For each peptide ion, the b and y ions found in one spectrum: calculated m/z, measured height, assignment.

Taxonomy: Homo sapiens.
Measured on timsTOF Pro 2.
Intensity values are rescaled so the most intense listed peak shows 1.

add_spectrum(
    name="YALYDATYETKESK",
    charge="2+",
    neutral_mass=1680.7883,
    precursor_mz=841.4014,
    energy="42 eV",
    mz=[234.145, 235.108, 348.192, 363.187, 491.282, 511.255, 592.330, 626.282, 697.319, 721.373, 798.367, 884.436, 961.430, 985.484, 1056.521, 1090.473, 1171.548, 1319.615, 1334.611, 1447.695, 1448.658, 1518.732, 1535.690],
    intensity=[0.71, 0.39, 0.69, 0.70, 0.40, 0.71, 0.25, 0.29, 0.29, 0.84, 0.56, 0.53, 0.27, 0.65, 1.00, 0.10, 0.87, 0.20, 0.27, 0.22, 0.15, 0.23, 0.22],
    assignment=["y2", "b2", "b3", "y3", "y4", "b4", "y5", "b5", "b6", "y6", "b7", "y7", "b8", "y8", "y9", "b9", "y10", "b11", "y11", "y12", "b12", "y13", "b13"]
)

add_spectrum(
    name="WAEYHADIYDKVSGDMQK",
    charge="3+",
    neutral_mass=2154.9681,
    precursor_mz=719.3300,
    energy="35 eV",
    mz=[258.124, 382.684, 387.166, 406.212, 446.731, 493.722, 504.245, 521.239, 550.230, 578.260, 585.777, 632.767, 642.319, 665.292, 687.289, 696.815, 735.351, 746.349, 758.326, 764.361, 789.865, 803.880, 873.353, 875.889, 885.412, 892.456, 941.409, 949.933, 985.452, 986.437, 1005.439, 1007.483, 1149.500, 1170.546, 1264.527, 1283.630, 1392.622, 1398.657],
    intensity=[0.29, 0.75, 0.37, 0.43, 0.55, 0.45, 0.91, 0.58, 0.33, 0.31, 0.75, 0.43, 0.57, 0.91, 0.25, 0.55, 0.55, 0.42, 0.43, 0.68, 0.34, 0.46, 0.27, 0.51, 0.37, 0.35, 1.00, 0.93, 0.74, 0.64, 0.50, 0.35, 0.30, 0.26, 0.33, 0.25, 0.40, 0.41],
    assignment=["b2", "y7++", "b3", "y3", "y8++", "b8++", "y9++", "y4", "b4", "y5", "y10++", "b10++", "y11++", "y6", "b5", "b11++", "y13++", "b12++", "b6", "y7", "b13++", "y14++", "b7", "b15++", "y15++", "y8", "b16++", "y16++", "y17++", "b8", "b17++", "y9", "b9", "y10", "b10", "y11", "b11", "y12"]
)

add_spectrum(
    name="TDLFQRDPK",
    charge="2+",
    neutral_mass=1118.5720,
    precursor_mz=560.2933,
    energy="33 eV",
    mz=[244.166, 515.294, 605.293, 643.352, 761.394, 790.421, 876.421, 903.505, 1018.532],
    intensity=[0.51, 0.14, 0.24, 0.16, 0.20, 0.28, 1.00, 0.18, 0.17],
    assignment=["y2", "y4", "b5", "y5", "b6", "y6", "b7", "y7", "y8"]
)

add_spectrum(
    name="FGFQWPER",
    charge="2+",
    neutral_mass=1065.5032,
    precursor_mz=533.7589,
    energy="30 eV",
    mz=[304.162, 401.214, 480.224, 587.294, 666.303, 715.352, 763.356, 862.421, 919.442],
    intensity=[0.40, 0.60, 0.49, 1.00, 0.20, 0.90, 0.09, 0.39, 0.26],
    assignment=["y2", "y3", "b4", "y4", "b5", "y5", "b6", "y6", "y7"]
)

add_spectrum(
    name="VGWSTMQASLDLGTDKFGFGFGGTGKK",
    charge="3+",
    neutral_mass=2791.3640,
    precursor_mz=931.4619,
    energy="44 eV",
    mz=[332.229, 343.176, 430.208, 490.298, 531.256, 547.320, 615.835, 662.297, 673.349, 723.872, 752.383, 790.355, 808.925, 861.392, 866.439, 919.443, 922.981, 955.500, 966.497, 1002.015, 1066.045, 1102.568, 1131.565, 1182.089, 1225.605, 1230.663, 1231.078, 1289.620, 1318.644, 1347.155, 1616.843],
    intensity=[0.36, 0.60, 1.00, 0.43, 0.68, 0.42, 0.41, 0.33, 0.35, 0.46, 0.66, 0.26, 0.42, 0.14, 0.31, 0.55, 0.46, 0.49, 0.58, 0.65, 0.71, 0.15, 0.36, 0.11, 0.41, 0.43, 0.19, 0.41, 0.39, 0.48, 0.28],
    assignment=["y3", "b3", "b4", "y5", "b5", "y6", "y12++", "b6", "y13++", "y14++", "y15++", "b7", "y16++", "b8", "y17++", "b17++", "y18++", "y10", "y19++", "y20++", "y21++", "y11", "y22++", "y23++", "y24++", "y12", "b24++", "b12", "y25++", "y26++", "y16"]
)

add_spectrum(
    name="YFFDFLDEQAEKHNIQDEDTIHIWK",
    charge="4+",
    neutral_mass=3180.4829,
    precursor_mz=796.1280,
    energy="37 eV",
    mz=[311.139, 458.207, 583.335, 756.378, 948.414, 1156.563, 1300.085, 1362.649],
    intensity=[1.00, 0.49, 0.47, 0.87, 0.46, 0.73, 0.63, 0.42],
    assignment=["b2", "b3", "y4", "y12++", "b7", "y9", "b21++", "y22++"]
)

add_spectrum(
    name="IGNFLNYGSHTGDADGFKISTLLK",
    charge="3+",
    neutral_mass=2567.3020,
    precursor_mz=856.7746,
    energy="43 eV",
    mz=[285.156, 432.224, 475.308, 503.818, 545.308, 561.361, 596.850, 602.791, 659.351, 674.445, 682.875, 688.815, 733.398, 801.928, 802.540, 822.414, 845.444, 873.955, 947.940, 949.608, 955.486, 966.468, 1004.482, 1006.630, 1012.508, 1069.050, 1098.521, 1103.527, 1142.584, 1155.063, 1192.694, 1199.605, 1211.605, 1228.116, 1261.596, 1307.721, 1376.623, 1465.790, 1562.687],
    intensity=[1.00, 0.53, 0.36, 0.44, 0.30, 0.24, 0.38, 0.33, 0.45, 0.27, 0.53, 0.23, 0.67, 0.23, 0.44, 0.33, 0.27, 0.50, 0.33, 0.29, 0.40, 0.30, 0.31, 0.28, 0.50, 0.23, 0.35, 0.29, 0.25, 0.23, 0.10, 0.40, 0.27, 0.15, 0.08, 0.05, 0.32, 0.14, 0.21],
    assignment=["b3", "b4", "y8++", "y9++", "b5", "y5", "y11++", "b11++", "b6", "y6", "y13++", "b13++", "y14++", "y15++", "y7", "b7", "y16++", "y17++", "b18++", "y8", "y18++", "b9", "b19++", "y9", "y19++", "y20++", "b21++", "b10", "y21++", "b22++", "y11", "y22++", "b23++", "y23++", "b12", "y12", "b13", "y14", "b15"]
)